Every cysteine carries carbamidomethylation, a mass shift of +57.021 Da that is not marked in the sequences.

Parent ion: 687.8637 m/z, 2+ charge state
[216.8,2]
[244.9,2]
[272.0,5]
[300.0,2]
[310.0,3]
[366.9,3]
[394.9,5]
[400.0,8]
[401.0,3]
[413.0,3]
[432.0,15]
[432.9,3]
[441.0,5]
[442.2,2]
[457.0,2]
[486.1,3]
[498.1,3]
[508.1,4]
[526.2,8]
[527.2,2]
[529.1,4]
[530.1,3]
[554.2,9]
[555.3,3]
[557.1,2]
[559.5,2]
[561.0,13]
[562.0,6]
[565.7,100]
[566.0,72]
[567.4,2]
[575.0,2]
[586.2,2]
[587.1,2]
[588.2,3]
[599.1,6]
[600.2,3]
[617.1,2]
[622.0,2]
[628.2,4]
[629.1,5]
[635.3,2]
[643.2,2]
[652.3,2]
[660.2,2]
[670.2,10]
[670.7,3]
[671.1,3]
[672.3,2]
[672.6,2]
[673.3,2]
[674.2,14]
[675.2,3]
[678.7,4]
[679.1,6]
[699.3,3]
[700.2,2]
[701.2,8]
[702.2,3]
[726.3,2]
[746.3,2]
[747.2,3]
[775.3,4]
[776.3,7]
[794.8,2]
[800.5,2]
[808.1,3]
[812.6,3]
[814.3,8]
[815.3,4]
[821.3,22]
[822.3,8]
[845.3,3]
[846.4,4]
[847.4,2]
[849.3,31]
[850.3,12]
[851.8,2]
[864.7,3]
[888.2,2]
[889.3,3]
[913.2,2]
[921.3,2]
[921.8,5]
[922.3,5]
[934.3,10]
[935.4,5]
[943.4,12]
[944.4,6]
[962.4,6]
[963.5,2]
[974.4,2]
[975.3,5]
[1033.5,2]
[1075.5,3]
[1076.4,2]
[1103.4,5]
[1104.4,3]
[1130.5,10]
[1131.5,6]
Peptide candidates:
1. MLPVLFIECPR - 0.99
Theoretical neutral mass: 1373.7199 Da | Explained intensity: 47% | Bond coverage: 7 of 10 | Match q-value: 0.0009 | Measured neutral mass: 1373.713 Da | Peptide ends: one end was not made by the enzyme | Order not fixed by the main ion series: M1-L2, P3-V4, P10-R11
Fragment matches:
  272.0 y_2+
  413.0 a_4+
  432.0 y_3+
  432.9 y_3+ M+1
  441.0 b_4+
  526.2 a_5+
  554.2 b_5+
  555.3 b_5+ M+1
  561.0 y_4+
  562.0 y_4+ M+1
  565.7 y_9++
  674.2 y_5+
  675.2 y_5+ M+1
  701.2 b_6+
  702.2 b_6+ M+1
  814.3 b_7+
  815.3 b_7+ M+1
  821.3 y_6+
  822.3 y_6+ M+1
  934.3 y_7+
  935.4 y_7+ M+1
  943.4 b_8+
  944.4 b_8+ M+1
  1103.4 b_9+
  1104.4 b_9+ M+1
  1130.5 y_9+
  1131.5 y_9+ M+1

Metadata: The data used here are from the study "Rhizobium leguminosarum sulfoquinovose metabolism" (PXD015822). Sample origin: Rhizobium cf. leguminosarum. Sample conditions: material: whole cell lysate; treatment: sulfoquinovose. Protease: trypsin. MS instrument: LTQ Orbitrap Elite | fragmentation: CID. Fragment m/z values are accurate only to about 0.5.